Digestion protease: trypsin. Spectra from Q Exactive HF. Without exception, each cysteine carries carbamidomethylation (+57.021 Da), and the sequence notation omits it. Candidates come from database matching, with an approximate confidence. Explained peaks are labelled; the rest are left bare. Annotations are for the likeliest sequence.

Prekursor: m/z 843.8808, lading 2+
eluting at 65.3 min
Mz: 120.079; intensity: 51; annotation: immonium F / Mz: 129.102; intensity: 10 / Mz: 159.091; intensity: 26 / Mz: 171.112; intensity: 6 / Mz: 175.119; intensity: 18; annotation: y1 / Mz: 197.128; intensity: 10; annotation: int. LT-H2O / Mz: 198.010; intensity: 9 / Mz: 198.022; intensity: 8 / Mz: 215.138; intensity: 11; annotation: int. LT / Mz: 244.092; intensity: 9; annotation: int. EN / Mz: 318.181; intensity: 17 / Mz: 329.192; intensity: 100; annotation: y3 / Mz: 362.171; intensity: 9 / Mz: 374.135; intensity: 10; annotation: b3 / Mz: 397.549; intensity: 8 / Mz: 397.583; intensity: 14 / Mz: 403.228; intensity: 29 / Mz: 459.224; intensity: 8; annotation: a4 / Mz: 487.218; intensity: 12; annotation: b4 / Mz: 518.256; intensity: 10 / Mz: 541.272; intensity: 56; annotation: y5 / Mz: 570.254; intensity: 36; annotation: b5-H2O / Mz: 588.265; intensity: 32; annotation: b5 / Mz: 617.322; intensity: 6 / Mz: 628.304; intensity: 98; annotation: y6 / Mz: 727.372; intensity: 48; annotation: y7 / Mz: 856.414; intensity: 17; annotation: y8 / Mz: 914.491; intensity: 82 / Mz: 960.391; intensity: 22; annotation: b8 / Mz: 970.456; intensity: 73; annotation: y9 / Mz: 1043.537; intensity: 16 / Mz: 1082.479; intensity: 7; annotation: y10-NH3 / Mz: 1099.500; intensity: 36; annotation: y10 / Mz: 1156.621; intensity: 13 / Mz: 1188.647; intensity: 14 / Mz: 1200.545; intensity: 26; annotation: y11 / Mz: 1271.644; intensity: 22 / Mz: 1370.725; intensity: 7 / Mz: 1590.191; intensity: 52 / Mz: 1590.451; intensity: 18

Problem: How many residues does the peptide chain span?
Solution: A total of 15 residues.

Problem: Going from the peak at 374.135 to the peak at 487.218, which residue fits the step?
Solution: The difference is 113.083, which corresponds to leucine or isoleucine (L/I), residue mass 113.084.

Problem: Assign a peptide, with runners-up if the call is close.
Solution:
1. (pyro)-QDFLTENEVSPDGPR (prob. 0.99)

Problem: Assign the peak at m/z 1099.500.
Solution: For m/z 1099.500, the assignment is y10: the last 10 residues (ENEVSPDGPR), charge 1+.

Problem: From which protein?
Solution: MARVEL domain-containing protein (c5980_g1_i1, A0A146MJ29), residues 127 to 141.